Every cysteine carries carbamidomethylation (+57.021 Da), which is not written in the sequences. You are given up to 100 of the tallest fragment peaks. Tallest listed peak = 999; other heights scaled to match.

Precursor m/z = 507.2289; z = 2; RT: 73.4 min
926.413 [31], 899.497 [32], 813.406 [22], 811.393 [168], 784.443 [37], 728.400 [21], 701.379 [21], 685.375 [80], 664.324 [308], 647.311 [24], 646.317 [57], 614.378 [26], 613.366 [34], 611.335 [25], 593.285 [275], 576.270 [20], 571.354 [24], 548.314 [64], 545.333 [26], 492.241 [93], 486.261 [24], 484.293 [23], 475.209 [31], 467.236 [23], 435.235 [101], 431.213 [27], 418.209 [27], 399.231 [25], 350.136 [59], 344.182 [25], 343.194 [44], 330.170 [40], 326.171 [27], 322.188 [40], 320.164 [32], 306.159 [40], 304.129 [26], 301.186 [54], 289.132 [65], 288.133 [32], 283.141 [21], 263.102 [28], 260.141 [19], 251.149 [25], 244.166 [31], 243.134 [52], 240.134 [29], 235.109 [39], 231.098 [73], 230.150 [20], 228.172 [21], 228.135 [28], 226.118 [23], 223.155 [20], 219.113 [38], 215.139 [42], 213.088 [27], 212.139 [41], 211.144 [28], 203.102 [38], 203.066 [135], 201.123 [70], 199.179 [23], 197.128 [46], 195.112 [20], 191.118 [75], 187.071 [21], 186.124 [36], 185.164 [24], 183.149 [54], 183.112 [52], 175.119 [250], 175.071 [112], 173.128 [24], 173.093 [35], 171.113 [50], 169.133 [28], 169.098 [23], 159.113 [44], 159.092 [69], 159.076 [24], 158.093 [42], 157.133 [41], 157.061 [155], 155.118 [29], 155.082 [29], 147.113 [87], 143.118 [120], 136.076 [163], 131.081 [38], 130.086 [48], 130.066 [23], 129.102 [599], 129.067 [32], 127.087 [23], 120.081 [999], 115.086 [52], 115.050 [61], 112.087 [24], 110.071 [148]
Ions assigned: {"y1+ +R": 175.119, "y2+ +M": 306.159, "y3+ +W": 492.241, "y4+ +T": 593.285, "y5+ +A": 664.324, "y6+ +F": 811.393, "y7+ +D": 926.413, "b2+ +SD": 203.066, "b3+ +F": 350.136, "y1-NH3+": 158.093, "y2-NH3+": 289.132, "y3-NH3+": 475.209, "y5-H2O+": 646.317, "a2+": 175.071, "internal AT-H2O": 155.082, "internal AT": 173.093, "internal FA-CO": 191.118, "internal FA": 219.113, "internal DF-CO": 235.109, "internal TW-CO": 260.141, "internal DF": 263.102, "internal TW": 288.133, "R-NH3 immonium": 112.087, "F immonium": 120.081, "W immonium": 159.092}
Peptide candidates: {"SDFATWMR": "secure, 99%"}
Modified residues: none | Molecular formula: C45H64N12O13S | Theoretical neutral mass: 1012.4437 Da | Cleavages seen: 7 of 7 | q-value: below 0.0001 | Species: Cupriavidus metallidurans | Measured neutral mass: 1012.443 Da | Order taken from the database: none

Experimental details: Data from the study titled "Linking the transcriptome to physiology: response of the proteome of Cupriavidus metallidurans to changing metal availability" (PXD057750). Taxon: Cupriavidus metallidurans CH34. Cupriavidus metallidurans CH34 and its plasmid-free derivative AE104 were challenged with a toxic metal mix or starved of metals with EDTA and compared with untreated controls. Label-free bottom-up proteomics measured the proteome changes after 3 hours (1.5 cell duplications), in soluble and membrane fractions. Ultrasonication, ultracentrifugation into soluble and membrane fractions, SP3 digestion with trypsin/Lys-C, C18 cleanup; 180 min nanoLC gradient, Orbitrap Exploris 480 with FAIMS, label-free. Experimental condition: medium: Tris-buffered mineral salt medium with sodium gluconate. The sample was digested using trypsin. Data were collected with HCD fragmentation on Orbitrap Exploris 480.